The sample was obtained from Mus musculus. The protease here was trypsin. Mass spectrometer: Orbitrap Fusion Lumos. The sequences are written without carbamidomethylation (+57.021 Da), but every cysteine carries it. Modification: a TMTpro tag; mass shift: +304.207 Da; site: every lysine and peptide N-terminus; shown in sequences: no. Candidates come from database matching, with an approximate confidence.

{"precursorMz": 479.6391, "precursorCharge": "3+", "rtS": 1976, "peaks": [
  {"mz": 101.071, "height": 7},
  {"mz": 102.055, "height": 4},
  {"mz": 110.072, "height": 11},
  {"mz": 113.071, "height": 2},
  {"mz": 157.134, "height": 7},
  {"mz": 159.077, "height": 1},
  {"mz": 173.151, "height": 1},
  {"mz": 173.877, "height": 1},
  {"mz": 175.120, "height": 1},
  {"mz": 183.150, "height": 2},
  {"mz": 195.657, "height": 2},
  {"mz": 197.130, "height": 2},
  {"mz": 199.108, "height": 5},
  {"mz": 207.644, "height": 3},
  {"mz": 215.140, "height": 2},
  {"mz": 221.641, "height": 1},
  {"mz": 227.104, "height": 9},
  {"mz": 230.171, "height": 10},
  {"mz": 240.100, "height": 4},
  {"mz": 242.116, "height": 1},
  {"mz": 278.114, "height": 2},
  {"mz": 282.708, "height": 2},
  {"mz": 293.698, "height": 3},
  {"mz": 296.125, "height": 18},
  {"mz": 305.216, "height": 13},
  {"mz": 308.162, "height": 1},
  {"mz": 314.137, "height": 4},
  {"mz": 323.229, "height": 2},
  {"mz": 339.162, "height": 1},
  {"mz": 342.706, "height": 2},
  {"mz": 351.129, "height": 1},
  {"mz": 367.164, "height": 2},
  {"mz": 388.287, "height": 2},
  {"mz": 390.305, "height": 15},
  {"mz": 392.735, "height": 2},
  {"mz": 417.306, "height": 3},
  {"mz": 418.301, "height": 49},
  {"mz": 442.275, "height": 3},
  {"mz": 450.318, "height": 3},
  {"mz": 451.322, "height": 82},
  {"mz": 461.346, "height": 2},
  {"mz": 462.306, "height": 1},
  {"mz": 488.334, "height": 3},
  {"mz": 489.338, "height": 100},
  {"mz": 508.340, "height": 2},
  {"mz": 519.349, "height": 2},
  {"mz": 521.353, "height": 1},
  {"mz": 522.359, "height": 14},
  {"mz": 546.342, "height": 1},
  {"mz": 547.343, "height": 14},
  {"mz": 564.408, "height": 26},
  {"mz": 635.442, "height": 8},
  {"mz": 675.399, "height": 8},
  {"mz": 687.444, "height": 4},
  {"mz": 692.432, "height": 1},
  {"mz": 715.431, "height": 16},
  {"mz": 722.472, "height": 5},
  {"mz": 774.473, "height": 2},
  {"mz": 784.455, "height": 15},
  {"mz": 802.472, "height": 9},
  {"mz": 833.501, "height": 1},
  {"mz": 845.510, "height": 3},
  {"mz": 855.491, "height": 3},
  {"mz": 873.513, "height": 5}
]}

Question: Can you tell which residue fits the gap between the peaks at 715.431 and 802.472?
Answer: Gap of 87.041 observed, consistent with residue mass 87.032 for serine (S).

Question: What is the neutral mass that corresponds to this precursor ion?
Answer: The expression (m/z − 1.00728) × 3 evaluates to 1435.895 Da.

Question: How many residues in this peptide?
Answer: The peptide is 8 residues long.

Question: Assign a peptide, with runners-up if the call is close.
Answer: IAPESAIK [99%]

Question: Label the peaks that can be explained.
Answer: 451.322 is y1; 564.408 is y2; 282.708 is y2²⁺; 635.442 is y3; 722.472 is y4; 418.301 is b1; 489.338 is b2; 715.431 is b4; 802.472 is b5; 873.513 is b6; 833.501 is y5-H2O; 784.455 is b5-H2O; 855.491 is b6-H2O; 390.305 is a1; 461.346 is a2; 687.444 is a4; 774.473 is a5; 845.510 is a6; 159.077 is internal SA; 199.108 is internal PE-CO; 227.104 is internal PE; 296.125 is internal PES-H2O; 314.137 is internal PES; 102.055 is immonium E; 305.216 is tag ion

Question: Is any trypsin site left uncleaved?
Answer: No site was missed.

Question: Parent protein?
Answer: Mitochondrial adenyl nucleotide antiporter SLC25A25 (Slc25a25, A2ASZ8), residues 253 to 260; number of other genes with the same peptide: 1.

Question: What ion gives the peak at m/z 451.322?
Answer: Ion: y1. m/z: 451.322. Corresponds to the last residue (K), charge 1+.